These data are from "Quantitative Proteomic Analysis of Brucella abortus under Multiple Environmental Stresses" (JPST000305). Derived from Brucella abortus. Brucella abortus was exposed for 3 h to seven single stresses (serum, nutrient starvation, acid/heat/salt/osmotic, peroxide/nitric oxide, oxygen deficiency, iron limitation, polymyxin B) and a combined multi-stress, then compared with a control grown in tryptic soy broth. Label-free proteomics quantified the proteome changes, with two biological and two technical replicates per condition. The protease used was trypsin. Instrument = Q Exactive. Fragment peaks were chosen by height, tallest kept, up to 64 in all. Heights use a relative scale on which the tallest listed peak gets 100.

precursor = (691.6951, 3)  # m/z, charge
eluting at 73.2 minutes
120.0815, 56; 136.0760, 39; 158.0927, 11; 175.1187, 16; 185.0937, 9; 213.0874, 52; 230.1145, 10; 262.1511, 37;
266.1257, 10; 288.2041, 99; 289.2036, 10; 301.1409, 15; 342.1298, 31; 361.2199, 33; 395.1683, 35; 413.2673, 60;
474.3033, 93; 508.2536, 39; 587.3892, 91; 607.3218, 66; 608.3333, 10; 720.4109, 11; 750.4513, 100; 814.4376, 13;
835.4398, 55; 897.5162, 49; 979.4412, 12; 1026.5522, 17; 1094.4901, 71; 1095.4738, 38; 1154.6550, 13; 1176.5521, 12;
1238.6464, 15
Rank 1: GAHELVLDPDEFYILVSR
Estimated confidence: confident
Molecular formula: C95H145N23O29
Calculated mass: 2072.0579 Da
Bond coverage: 14 of 17
Protein: Uncharacterized protein (BruAb1_0332, Q57F52)
Measured neutral mass: 2072.063 Da
Residues whose order the peaks leave open: G1-H3, P9-D10
Peak annotations:
| m/z | ion |
|---|---|
| 120.0815 | imm(F) |
| 136.0760 | imm(Y) |
| 158.0927 | y1-NH3 |
| 175.1187 | y1 |
| 185.0937 | int. DP-CO |
| 213.0874 | int. DP |
| 262.1511 | y2 |
| 266.1257 | b3 |
| 342.1298 | int. PDE |
| 361.2199 | y3 |
| 395.1683 | b4 |
| 474.3033 | y4 |
| 508.2536 | b5 |
| 587.3892 | y5 |
| 607.3218 | b6 |
| 720.4109 | b7 |
| 750.4513 | y6 |
| 835.4398 | b8 |
| 897.5162 | y7 |
| 1026.5522 | y8 |
| 1176.5521 | b11 |
| 1238.6464 | y10 |